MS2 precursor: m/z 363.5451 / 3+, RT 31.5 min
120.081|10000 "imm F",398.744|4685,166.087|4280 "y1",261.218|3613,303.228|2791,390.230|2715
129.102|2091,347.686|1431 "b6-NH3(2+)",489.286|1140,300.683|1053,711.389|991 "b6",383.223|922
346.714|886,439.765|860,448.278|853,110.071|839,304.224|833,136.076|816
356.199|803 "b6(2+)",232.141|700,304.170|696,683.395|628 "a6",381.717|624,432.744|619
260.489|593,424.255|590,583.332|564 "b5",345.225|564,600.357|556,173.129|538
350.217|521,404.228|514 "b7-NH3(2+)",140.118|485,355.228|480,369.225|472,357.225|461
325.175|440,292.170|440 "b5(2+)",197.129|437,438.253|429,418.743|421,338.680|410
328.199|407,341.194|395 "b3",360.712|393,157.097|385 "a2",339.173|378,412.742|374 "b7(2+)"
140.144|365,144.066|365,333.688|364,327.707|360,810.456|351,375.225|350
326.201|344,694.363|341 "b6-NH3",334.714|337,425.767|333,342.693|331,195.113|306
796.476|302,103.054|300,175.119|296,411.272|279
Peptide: SPRKNQIVF - 98%
Modified residues: none
Chemical formula: C49H81N15O13
Error: -0.3 ppm
Bond coverage: 5 of 8
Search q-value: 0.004
Protein: Protein enabled homolog (ENAH, Q8N8S7)
Species: Homo sapiens

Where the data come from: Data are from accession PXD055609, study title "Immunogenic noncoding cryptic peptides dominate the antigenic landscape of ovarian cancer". The analysed material came from Homo sapiens. Sample conditions: clinical group: metastatic ovarian cancer; extract: HLA class I immunopeptidome. The peptides were analyzed without enzymatic digestion. Fragment spectra were generated by HCD and measured on Orbitrap Eclipse.